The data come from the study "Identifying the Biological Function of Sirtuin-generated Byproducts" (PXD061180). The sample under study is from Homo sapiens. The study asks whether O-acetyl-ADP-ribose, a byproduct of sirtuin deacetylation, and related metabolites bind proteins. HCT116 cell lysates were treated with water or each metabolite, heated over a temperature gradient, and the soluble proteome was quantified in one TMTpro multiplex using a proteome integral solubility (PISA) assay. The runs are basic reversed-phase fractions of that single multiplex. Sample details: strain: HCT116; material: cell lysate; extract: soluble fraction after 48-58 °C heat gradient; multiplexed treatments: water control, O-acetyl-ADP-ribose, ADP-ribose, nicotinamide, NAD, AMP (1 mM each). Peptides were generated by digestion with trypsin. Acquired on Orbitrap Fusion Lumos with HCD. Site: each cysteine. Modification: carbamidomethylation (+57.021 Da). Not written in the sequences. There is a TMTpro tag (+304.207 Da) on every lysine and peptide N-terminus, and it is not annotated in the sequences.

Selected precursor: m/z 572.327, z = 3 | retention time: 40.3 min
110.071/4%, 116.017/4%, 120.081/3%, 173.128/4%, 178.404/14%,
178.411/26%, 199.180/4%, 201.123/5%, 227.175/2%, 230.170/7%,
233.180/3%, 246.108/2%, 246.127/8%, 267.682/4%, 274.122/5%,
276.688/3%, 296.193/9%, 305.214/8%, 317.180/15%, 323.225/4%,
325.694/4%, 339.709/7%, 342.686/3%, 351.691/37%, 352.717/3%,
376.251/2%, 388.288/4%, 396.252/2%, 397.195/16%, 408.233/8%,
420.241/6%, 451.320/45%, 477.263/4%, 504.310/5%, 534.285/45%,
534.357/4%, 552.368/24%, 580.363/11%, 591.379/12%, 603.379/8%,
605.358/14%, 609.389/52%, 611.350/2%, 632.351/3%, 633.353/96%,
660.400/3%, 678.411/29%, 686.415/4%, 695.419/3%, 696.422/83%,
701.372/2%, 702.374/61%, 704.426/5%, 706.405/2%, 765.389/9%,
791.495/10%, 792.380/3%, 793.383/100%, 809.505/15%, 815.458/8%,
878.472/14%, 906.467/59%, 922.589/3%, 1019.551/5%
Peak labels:
* 451.320 = y1 +K
* 552.368 = y2 +T
* 276.688 = y2 2+
* 609.389 = y3 +G
* 696.422 = y4 +S
* 809.505 = y5 +L
* 922.589 = y6 +L
* 420.241 = b1 +D
* 477.263 = b2 +G
* 534.285 = b3 +G
* 633.353 = b4 +V
* 793.383 = b5 +C
* 906.467 = b6 +L
* 1019.551 = b7 +L
* 534.357 = y2-H2O
* 267.682 = y2-H2O 2+
* 591.379 = y3-H2O
* 296.193 = y3-H2O 2+
* 678.411 = y4-H2O
* 339.709 = y4-H2O 2+
* 791.495 = y5-H2O
* 396.252 = y5-H2O 2+
* 611.350 = y9-NH3 2+
* 605.358 = a4
* 765.389 = a5
* 878.472 = a6
* 173.128 = internal LS-CO
* 199.180 = internal LL-CO
* 201.123 = internal LS
* 227.175 = internal LL
* 246.108 = internal SGT
* 246.127 = internal CL-CO
* 274.122 = internal CL
* 305.214 = cleaved tag
Ranked matches:
* DGGVCLLSGTK [0.99]
Molecular formula: C61[13C]14H129N15[15N]4O23S; Theoretical neutral mass: 1713.9581 Da; Share of listed intensity explained: 72%; Bonds covered: 10 of 10; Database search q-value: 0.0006; Taxon: Homo sapiens; Observed mass: 1713.959 Da; Residues whose order the peaks leave open: none